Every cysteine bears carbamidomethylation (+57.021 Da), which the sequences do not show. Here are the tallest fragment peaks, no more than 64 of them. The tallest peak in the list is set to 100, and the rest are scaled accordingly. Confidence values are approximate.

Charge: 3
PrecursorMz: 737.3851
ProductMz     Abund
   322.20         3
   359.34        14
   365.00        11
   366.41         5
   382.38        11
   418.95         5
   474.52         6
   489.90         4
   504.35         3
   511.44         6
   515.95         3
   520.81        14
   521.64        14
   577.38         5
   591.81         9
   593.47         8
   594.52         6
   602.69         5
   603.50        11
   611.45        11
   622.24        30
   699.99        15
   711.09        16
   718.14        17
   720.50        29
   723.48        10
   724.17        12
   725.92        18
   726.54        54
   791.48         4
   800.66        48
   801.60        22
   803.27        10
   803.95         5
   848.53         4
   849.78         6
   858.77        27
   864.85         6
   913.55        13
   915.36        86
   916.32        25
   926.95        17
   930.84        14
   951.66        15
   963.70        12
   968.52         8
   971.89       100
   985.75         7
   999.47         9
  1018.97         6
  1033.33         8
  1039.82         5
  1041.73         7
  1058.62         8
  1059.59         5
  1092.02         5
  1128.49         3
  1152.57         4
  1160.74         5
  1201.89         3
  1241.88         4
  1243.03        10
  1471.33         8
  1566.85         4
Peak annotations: 971.89 = y17++ | 915.36 = y16++ | 800.66 = y14++ | 622.24 = y11++ | 926.95 = b16++ | 951.66 = b8-NH3 | 359.34 = y3 | 913.55 = y8-NH3 | 603.50 = y5 | 382.38 = b3 | 611.45 = b5 | 968.52 = b8 | 593.47 = b5-H2O | 1058.62 = y9 | 1041.73 = y9-NH3 | 511.44 = b9-H2O++ | 474.52 = y4 | 366.41 = y6++ | 1059.59 = y9 iso1 | 1152.57 = b10
Proposed sequence: [Delta:H(2)C(2)]-NKLNDLEDALQQAKEDLAR
Confidence in the match: fairly confident, 85%
Also possible: something unlisted - doubtful, 15%
Modified residues: an acetaldehyde adduct on the N-terminus
Calculated monoisotopic mass: 2209.1339 Da
Intensity explained: 47%
Source protein: Keratin, type II cytoskeletal 1 (KRT1, P04264)
Protein positions: 442-460
Observed mass: 2209.133 Da

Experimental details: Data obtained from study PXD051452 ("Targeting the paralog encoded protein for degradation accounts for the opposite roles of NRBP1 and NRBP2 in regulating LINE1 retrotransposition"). Organism(s): Homo sapiens. The sample: strain: MCF-7; material: cells; extract: immunoprecipitate, in-gel trypsin digest. Proteins were digested with trypsin. Fragments were measured at unit resolution, so match them within 0.5 m/z.